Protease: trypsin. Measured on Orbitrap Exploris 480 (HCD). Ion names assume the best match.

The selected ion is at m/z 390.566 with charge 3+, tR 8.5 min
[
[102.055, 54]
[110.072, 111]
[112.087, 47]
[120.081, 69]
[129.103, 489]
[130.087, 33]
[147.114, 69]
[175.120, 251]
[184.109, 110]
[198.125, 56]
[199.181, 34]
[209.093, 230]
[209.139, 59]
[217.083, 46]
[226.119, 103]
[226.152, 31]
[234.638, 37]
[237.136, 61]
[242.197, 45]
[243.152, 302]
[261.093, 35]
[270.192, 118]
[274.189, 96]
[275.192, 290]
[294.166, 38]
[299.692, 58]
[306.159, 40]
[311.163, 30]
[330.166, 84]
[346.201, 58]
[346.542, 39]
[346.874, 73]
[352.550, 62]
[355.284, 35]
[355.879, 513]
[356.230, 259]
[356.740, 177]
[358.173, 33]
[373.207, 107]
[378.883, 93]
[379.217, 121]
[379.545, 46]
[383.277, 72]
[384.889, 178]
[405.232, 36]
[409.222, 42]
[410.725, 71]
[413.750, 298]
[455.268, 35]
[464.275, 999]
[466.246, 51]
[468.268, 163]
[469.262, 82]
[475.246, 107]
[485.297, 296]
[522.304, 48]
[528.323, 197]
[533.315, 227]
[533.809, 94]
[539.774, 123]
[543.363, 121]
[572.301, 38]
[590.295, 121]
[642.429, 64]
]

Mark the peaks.
175.120 -> y1 +R | 485.297 -> y4 +PGR | 243.152 -> y4^2+ | 299.692 -> y5^2+ +L | 413.750 -> y7^2+ +DL | 464.275 -> y8^2+ +T | 528.323 -> y9^2+ +K | 352.550 -> y9^3+ | 572.301 -> b5 | 468.268 -> y4-NH3 | 234.638 -> y4-NH3^2+ | 405.232 -> y7-NH3^2+ | 455.268 -> y8-H2O^2+ | 226.119 -> b2-NH3 | 384.889 -> p-NH3^3+ | 217.083 -> internal-TD | 330.166 -> internal-TDL | 112.087 -> imm(R-NH3)

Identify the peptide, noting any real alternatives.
{"NKTDLLPGRR": 0.99}